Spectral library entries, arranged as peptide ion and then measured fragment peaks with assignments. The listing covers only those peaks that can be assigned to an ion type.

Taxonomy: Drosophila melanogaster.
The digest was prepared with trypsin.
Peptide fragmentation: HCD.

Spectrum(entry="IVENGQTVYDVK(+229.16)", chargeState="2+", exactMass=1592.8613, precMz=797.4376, moz=[136.076, 158.093, 172.072, 173.129, 183.113, 185.165, 186.088, 201.124, 212.103, 213.160, 226.082, 229.119, 230.114, 230.170, 244.093, 269.124, 283.104, 287.135, 300.131, 301.115, 342.202, 376.276, 475.345, 590.372, 753.436, 852.505, 953.553, 1064.586, 1081.614, 1138.636, 1252.675], ab=[18, 7, 10, 7, 6, 58, 13, 11, 7, 36, 14, 11, 6, 69, 9, 7, 22, 5, 14, 11, 5, 69, 89, 48, 100, 37, 39, 5, 5, 8, 5], assignment=["Y immonium", "internal GQ-CO", "internal NG", "internal TV-CO", "internal TV-H2O", "a2", "internal GQ", "internal TV", "internal QT-H2O", "b2", "internal EN-H2O", "internal VE", "internal QT", "cleaved tag", "internal EN", "internal GQT-H2O", "internal ENG-H2O", "internal GQT", "internal NGQ", "internal ENG", "b3", "y1", "y2", "y3", "y4", "y5", "y6", "y7-NH3", "y7", "y8", "y9"])
Posterior probability: 99%

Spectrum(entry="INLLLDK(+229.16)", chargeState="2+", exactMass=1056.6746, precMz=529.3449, moz=[199.181, 200.140, 211.108, 227.176, 228.135, 230.171, 313.224, 323.209, 324.193, 341.219, 376.276, 473.295, 474.280, 491.304, 604.388, 717.472, 830.557, 944.598], ab=[10, 24, 15, 6, 100, 25, 2, 2, 3, 21, 49, 2, 2, 39, 55, 26, 7, 1], assignment=["internal LL-CO", "a2", "b2-NH3", "internal LL", "b2", "cleaved tag", "a3", "b3-H2O", "b3-NH3", "b3", "y1", "y2-H2O", "y2-NH3", "y2", "y3", "y4", "y5", "y6"])
Posterior probability: 85%
Alternatives: INLIIDK(+229.16), 15%

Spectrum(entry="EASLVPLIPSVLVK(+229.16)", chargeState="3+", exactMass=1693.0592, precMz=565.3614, moz=[173.092, 183.077, 201.087, 230.170, 270.109, 288.120, 376.277, 383.192, 401.203, 475.346, 588.430, 687.497, 774.530, 871.583], ab=[16, 16, 11, 52, 19, 13, 100, 17, 11, 81, 58, 17, 27, 47], assignment=["a2", "b2-H2O", "b2", "cleaved tag", "b3-H2O", "b3", "y1", "b4-H2O", "b4", "y2", "y3", "y4", "y5", "y6"])
Posterior probability: 99%

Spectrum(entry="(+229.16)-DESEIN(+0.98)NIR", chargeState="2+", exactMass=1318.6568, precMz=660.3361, moz=[158.092, 175.119, 230.170, 271.176, 345.197, 385.219, 402.246, 474.240, 517.273, 533.277, 543.263, 561.272, 630.358, 662.320, 690.315, 803.397, 918.427], ab=[22, 65, 100, 15, 30, 20, 65, 12, 30, 15, 11, 33, 10, 22, 43, 13, 14], assignment=["y1-NH3", "y1", "cleaved tag", "y2-NH3", "b1", "y3-NH3", "y3", "b2", "y4", "a3", "b3-H2O", "b3", "y5", "a4", "b4", "b5", "b6"])
Posterior probability: 99%

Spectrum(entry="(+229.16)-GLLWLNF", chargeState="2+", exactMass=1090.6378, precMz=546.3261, moz=[120.081, 159.092, 166.086, 230.170, 259.197, 263.103, 287.192, 372.281, 400.275, 485.365, 513.360, 671.445, 699.440], ab=[34, 42, 9, 29, 10, 8, 42, 46, 100, 32, 81, 18, 9], assignment=["F immonium", "W immonium", "y1", "cleaved tag", "a1", "y2-NH3", "b1", "a2", "b2", "a3", "b3", "a4", "b4"])
Posterior probability: 85%